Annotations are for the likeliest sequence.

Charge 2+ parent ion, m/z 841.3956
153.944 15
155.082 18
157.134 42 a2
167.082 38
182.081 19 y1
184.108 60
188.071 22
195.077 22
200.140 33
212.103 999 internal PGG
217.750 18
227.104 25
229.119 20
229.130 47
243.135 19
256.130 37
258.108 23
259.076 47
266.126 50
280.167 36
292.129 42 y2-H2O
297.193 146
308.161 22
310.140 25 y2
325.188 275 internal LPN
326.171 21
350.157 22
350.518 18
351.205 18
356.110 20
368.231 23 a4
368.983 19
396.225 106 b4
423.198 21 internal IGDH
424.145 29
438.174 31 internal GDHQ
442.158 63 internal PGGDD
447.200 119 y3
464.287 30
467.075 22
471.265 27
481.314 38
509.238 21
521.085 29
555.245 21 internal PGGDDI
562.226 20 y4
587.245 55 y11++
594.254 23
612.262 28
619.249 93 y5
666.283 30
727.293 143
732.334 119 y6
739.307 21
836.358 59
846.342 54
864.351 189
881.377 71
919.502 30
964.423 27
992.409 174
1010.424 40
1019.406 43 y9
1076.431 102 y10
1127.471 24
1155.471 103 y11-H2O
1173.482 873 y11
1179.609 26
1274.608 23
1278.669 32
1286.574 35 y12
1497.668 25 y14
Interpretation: ALPNIPGGDDIGDHQY
Match probability: 0.99
Calculated mass: 1680.7744 Da; Precursor error: +1.4 ppm; Matched intensity: 62%; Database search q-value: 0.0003; Protein match: Eukaryotic translation initiation factor 3 subunit D (eif-3.D, P30642); Organism: Caenorhabditis elegans; Neutral mass: 1680.777 Da; Stretches of unproven order: A1-L2, P3-N4, G8-D10

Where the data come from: The sample originates from Caenorhabditis elegans. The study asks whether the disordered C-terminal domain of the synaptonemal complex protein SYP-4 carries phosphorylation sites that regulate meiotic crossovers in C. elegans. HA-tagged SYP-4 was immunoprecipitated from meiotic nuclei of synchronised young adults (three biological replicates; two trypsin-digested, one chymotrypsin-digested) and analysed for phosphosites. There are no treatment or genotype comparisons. Recorded for this sample: strain: syp-4::ha(ie29); gfp::cosa-1(meIs8); genotype: HA-tagged SYP-4, GFP-tagged COSA-1; material: meiotic nuclei from germline; time: young adult (48 hours after L1); medium: peptone-enriched nematode growth medium with E. coli OP50; treatment: bait: anti-HA antibody (SYP-4::HA); extract: anti-HA immunoprecipitation, in-gel digestion. Protease for the digest: chymotrypsin.